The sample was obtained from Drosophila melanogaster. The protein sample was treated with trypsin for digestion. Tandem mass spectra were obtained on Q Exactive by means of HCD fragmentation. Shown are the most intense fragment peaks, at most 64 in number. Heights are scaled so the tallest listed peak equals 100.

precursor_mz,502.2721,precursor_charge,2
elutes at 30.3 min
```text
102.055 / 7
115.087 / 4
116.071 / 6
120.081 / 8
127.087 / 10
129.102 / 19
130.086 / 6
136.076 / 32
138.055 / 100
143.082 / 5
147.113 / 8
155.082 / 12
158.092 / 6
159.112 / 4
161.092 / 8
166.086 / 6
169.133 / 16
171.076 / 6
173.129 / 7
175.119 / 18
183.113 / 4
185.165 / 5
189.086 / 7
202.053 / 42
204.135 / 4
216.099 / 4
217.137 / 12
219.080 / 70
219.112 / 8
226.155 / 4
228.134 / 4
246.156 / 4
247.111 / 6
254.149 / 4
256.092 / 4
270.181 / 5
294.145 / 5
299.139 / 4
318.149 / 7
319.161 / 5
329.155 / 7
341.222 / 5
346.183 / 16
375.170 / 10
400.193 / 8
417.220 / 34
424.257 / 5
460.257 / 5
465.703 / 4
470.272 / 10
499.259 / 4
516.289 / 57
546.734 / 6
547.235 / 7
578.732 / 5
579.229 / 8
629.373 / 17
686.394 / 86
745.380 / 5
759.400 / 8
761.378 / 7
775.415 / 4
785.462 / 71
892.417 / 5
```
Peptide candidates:
1. AM[+15.9949]VGIVAGGGR [high, 99%]
Chemical formula: C41H74N14O13S | Calculated monoisotopic mass: 1002.5280 Da | Precursor error: +1.6 ppm | Share of listed intensity explained: 51% | Bonds covered: 7 of 10 | Neutral mass: 1002.530 Da
What each peak is:
y1 175.119
y4 346.183
y5 417.220
y6 516.289
y7 629.373
y8 686.394
y9 785.462
b2 219.080
b3 318.149
b4 375.170
y1-NH3 158.092
y4-NH3 329.155
y5-NH3 400.193
y6-NH3 499.259
b2-CH4SO 155.082
b3-CH4SO 254.149
b5-CH4SO 424.257
p-CH4SO²⁺ 470.272
VAG internal 228.134
M[+15.9949]V internal 247.111
VGI internal 270.181